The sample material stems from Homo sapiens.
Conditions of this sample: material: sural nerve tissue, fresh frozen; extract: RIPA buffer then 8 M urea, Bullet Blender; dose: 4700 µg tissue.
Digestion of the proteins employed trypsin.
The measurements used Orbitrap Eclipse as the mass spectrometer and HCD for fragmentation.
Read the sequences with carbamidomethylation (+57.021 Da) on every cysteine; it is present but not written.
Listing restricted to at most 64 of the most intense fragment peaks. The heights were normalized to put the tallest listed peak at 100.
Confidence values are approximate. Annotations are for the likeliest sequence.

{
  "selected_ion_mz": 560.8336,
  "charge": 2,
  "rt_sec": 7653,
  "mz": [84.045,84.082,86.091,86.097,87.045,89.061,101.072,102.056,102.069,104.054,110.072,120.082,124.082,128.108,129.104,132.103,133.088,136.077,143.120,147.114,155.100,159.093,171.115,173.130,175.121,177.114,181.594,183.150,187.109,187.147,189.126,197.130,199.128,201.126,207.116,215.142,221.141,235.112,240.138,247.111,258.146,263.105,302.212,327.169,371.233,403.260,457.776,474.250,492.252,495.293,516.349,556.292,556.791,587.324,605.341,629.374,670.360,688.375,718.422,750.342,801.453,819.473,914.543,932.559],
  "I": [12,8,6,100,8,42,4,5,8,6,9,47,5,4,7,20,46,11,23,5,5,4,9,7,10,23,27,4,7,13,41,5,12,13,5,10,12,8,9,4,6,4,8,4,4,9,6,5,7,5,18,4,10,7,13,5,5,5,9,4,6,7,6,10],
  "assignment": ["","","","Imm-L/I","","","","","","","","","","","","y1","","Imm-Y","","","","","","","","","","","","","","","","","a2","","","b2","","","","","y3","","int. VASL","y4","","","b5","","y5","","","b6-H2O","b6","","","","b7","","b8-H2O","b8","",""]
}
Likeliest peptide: AYVASLLTVAL (near certain, 99%)
Modifications: none
Monoisotopic mass: 1119.6540 Da
Intensity explained: 30%
Backbone bonds with an ion: 6 of 10
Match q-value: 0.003
Precursor neutral mass: 1119.653 Da